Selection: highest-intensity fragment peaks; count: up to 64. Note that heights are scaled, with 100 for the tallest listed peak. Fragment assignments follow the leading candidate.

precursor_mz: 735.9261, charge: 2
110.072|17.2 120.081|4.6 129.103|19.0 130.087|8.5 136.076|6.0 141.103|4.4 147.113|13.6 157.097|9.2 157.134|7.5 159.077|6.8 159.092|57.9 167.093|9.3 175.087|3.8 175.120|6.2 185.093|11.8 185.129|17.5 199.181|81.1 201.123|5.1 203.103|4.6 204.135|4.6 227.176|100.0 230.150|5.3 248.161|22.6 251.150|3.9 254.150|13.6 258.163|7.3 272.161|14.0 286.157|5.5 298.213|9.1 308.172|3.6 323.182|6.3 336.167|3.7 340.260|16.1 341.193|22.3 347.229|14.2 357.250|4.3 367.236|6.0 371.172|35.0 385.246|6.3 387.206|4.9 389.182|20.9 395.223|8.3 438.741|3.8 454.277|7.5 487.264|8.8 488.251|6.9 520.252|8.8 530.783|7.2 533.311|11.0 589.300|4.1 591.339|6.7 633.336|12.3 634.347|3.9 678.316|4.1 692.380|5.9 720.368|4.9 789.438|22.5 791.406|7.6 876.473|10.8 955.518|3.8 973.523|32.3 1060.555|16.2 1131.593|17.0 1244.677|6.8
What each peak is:
| m/z | ion |
|---|---|
| 227.176 | b2 |
| 199.181 | a2 |
| 973.523 | y8 |
| 789.438 | y6 |
| 341.193 | y2 |
| 129.103 | y1-H2O |
| 185.129 | internal IA |
| 110.072 | Imm-H |
| 1131.593 | y10 |
| 1060.555 | y9 |
| 340.260 | b3 |
| 272.161 | internal IAS |
| 147.113 | y1 |
| 254.150 | internal IAS-H2O |
| 633.336 | internal PSPTHI |
| 185.093 | internal SP |
| 876.473 | y7 |
| 157.097 | internal SP-CO |
| 298.213 | internal LIA |
| 487.264 | y8^2 |
| 520.252 | internal PSPTH |
| 130.087 | y1-NH3 |
| 395.223 | y6^2 |
| 454.277 | y3 |
| 157.134 | internal IA-CO |
| 530.783 | y9^2 |
| 159.077 | internal AS |
| 1244.677 | y11 |
| 591.339 | y4 |
| 385.246 | internal LIAS |
| 323.182 | y2-H2O |
| 692.380 | y5 |
| 251.150 | internal HI |
| 438.741 | y7^2 |
| 955.518 | y8-H2O |
| 336.167 | internal PTH |
| 308.172 | internal IH(+57.02) |
Potential peptides:
1) ILIASPSPTHIH(+57.02)K (0.75)
2) anything else (0.25)

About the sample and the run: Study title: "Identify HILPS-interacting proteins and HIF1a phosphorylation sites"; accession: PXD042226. The analysed material came from Homo sapiens. The sample: material: in vitro kinase reaction (recombinant GST-HIF1a); treatment: kinase: PLK1 T210D (active). Peptides were generated by digestion with trypsin. Fragmentation: HCD; instrument: Q Exactive.